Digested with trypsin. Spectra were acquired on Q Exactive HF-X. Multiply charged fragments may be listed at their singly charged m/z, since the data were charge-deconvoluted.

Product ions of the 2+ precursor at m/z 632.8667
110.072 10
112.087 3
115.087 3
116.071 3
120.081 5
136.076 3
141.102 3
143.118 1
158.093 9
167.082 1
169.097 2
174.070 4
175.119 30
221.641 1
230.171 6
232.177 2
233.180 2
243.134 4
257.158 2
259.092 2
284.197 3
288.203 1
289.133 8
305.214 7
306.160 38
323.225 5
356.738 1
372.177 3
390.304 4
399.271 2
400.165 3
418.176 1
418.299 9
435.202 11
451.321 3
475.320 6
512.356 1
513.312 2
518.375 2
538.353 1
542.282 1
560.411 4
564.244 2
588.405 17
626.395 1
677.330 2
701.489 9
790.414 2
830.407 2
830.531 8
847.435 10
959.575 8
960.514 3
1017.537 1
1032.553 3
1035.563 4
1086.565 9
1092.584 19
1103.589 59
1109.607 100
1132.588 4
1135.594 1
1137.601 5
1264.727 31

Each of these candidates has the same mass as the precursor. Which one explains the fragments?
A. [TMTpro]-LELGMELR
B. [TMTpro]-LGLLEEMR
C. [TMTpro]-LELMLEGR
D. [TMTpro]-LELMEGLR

Option: B; peptide: [TMTpro]-LGLLEEMR.

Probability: 99%
Fragment assignments: {"306.160": "y2", "1264.727": "p", "175.119": "y1", "588.405": "b3", "435.202": "y3", "847.435": "y7", "418.299": "b1", "701.489": "b4", "158.093": "y1-NH3", "830.531": "b5", "289.133": "y2-NH3", "959.575": "b6", "305.214": "tag ion", "475.320": "b2", "560.411": "a3", "390.304": "a1", "112.087": "R-NH3 immonium", "284.197": "int(GLL)", "372.177": "int(LEE)", "790.414": "y6", "677.330": "y5", "830.407": "y7-NH3", "564.244": "y4", "418.176": "y3-NH3"}